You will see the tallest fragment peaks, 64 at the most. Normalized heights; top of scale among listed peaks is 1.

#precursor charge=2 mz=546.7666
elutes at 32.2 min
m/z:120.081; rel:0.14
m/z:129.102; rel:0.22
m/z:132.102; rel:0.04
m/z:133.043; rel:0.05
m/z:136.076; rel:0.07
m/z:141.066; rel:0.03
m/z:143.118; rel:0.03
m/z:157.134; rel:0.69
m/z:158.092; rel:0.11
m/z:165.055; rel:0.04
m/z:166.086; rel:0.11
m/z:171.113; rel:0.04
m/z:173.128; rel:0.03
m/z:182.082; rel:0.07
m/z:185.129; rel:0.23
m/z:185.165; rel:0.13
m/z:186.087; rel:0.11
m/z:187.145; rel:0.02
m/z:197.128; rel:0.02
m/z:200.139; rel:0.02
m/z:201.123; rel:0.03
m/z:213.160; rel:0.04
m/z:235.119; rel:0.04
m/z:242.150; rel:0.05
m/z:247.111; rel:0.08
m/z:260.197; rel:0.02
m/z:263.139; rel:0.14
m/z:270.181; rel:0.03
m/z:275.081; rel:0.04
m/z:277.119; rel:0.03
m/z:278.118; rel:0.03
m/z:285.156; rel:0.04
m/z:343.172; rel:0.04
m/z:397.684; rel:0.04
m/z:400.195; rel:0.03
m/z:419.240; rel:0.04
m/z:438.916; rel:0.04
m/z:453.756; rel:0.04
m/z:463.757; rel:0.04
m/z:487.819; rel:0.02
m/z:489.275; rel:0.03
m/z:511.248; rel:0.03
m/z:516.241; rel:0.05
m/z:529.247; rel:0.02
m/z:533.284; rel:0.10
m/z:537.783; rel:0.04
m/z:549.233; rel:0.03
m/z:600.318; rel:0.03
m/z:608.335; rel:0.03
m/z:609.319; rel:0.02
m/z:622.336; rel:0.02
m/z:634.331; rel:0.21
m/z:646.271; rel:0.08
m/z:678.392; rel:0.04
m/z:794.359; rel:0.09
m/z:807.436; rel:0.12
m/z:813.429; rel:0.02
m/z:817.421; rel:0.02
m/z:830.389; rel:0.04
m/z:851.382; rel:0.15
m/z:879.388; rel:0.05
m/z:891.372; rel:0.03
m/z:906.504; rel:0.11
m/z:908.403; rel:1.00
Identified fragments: y1 (166.086); y2 (263.139); y3 (419.240); y4 (533.284); y5 (634.331); y6 (794.359); y6(2+) (397.684); y7 (851.382); y8 (908.403); y9(2+) (511.248); b2 (185.129); b3 (242.150); b8 (830.389); y8-17 (891.372); a2 (157.134); int. LG-28 (143.118); int. LG (171.113); int. GGC[Carbamidomethyl] (275.081); imm. F (120.081); imm. C(cam) (133.043)
ID: ALGGC[Carbamidomethyl]TNRPF, 99%
Modifications: carbamidomethylation on C5; Monoisotopic mass: 1091.5182 Da; Error: +0.4 ppm; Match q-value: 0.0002; Protein match: Small ribosomal subunit protein bS16m (MRPS16, Q9Y3D3); Observed mass: 1091.519 Da; Order taken from the database: none

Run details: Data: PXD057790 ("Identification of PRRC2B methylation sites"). Sample organism: Homo sapiens. Anti-HA immunoprecipitation from HEK 293T cells; S-trap digestion with chymotrypsin, reduction and alkylation, Oasis HLB cleanup; nanoAcquity nanoLC on Q Exactive Plus, DDA Top10; Proteome Discoverer search for arginine methylation. Recorded for this sample: strain: HEK 293T; extract: chymotrypsin digest. Proteolysis was carried out with chymotrypsin. MS2 fragmentation method: HCD.